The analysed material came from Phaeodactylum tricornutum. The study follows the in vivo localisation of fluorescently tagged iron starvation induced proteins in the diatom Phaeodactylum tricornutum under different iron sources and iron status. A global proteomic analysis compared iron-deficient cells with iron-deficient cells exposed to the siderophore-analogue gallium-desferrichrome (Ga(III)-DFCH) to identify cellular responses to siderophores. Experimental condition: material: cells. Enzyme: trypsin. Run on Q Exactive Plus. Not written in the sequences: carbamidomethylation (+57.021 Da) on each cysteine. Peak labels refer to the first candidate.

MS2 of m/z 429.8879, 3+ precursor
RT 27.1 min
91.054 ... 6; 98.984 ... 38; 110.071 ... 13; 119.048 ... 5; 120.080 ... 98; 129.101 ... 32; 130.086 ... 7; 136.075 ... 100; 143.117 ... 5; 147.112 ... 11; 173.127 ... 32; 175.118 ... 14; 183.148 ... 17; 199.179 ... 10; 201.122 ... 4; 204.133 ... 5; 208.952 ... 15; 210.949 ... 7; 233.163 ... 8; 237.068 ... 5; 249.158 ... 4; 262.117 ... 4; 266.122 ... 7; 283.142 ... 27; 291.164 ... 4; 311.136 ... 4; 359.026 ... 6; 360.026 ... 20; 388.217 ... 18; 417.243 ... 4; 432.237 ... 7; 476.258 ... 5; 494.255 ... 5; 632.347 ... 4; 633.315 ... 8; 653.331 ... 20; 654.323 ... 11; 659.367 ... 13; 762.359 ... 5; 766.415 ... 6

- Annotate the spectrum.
  imm H 110.071; imm F 120.080; y1-18 129.101; y1-17 130.086; imm Y 136.075; y1 147.112; y2 204.133; int. FN 262.117; int. GAH 266.122; a2 283.142; y3 291.164; b2 311.136; y4 388.217; y9^2+ 432.237; int. PIGAH 476.258; y7 653.331; y8 766.415

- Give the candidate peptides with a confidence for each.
  YFNPIGAHPSGK 0.99

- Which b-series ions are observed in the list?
  b2.

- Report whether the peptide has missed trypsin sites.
  Count: 0.

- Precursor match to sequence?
  Theoretical m/z = 429.8875, thus error = +0.9 ppm.

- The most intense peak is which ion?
  The ion imm Y gives the peak at m/z 136.075; it corresponds to the immonium ion of tyrosine.